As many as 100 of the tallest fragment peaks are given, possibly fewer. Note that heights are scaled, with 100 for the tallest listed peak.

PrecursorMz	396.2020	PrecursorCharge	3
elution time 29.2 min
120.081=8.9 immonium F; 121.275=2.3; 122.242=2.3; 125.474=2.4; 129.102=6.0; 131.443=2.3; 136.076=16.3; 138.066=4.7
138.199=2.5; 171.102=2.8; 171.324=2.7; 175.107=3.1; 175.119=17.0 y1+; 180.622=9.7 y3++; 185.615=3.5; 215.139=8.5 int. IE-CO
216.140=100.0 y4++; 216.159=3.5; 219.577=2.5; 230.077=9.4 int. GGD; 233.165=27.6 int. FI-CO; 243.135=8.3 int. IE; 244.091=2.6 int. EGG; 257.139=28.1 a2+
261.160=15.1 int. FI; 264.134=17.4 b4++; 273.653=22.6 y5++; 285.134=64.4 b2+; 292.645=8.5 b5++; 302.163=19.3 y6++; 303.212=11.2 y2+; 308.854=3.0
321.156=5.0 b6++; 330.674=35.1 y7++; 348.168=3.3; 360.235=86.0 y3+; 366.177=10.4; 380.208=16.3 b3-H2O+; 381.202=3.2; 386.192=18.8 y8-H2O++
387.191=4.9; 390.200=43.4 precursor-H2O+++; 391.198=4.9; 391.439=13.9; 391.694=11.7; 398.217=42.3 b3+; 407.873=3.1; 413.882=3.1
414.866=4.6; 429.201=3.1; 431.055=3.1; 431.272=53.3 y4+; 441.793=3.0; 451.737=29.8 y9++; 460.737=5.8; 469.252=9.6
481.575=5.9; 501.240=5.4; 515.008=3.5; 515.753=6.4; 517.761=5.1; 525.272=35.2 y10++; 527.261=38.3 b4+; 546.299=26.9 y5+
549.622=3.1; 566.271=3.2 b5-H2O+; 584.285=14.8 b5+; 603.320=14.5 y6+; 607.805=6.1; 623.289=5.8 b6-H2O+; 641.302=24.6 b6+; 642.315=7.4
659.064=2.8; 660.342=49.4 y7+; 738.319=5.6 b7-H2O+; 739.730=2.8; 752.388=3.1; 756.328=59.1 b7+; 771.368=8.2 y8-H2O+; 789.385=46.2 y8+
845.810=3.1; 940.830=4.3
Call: HFIEGGDAGKR
Probability correct: 99%
Error: -4.1 ppm
Share of listed intensity explained: 83%
Bond coverage: 10 of 10
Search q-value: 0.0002
Precursor neutral mass: 1185.584 Da

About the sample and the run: organism=Schizosaccharomyces pombe. Conditions of this sample: strain: h- cwf28-TAP::KanMX4; genotype: Cwf28 C-terminally TAP-tagged; material: tandem affinity purification eluate from cells; treatment: bait: Cwf28-TAP; medium: YE + 5S, 32 °C; extract: tandem affinity purification, tryptic digest. Digest: trypsin. These are HCD spectra acquired on LTQ Orbitrap Elite.